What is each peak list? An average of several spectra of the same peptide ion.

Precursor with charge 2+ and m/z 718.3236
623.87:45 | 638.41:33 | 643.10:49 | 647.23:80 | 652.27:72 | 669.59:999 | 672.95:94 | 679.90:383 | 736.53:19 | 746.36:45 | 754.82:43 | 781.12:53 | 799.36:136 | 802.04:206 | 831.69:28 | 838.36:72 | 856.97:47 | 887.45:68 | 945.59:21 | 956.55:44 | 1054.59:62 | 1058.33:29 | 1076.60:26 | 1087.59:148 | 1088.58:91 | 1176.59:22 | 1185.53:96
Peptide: IHMS(ph)NGIENVNK
Probability correct: 0.90
Lower-ranked matches: n/a
Mods: phosphorylation on S4 | Formula: C56H95N18O22PS | Bonds covered: 4 of 11
Fragment ions: 669.59 is parent-H3PO4 2+, 887.45 is y8, 945.59 is b8-NH3, 956.55 is y9-H3PO4, 1054.59 is y9, 1058.33 is b9-H2O, 1076.60 is b9, 1087.59 is y10-H3PO4, 1088.58 is y10-H3PO4 13C, 1185.53 is y10

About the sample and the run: Sample from Plasmodium falciparum. For these spectra the fragmentation method was CID. The fragment scans are low resolution (about ±0.5 m/z).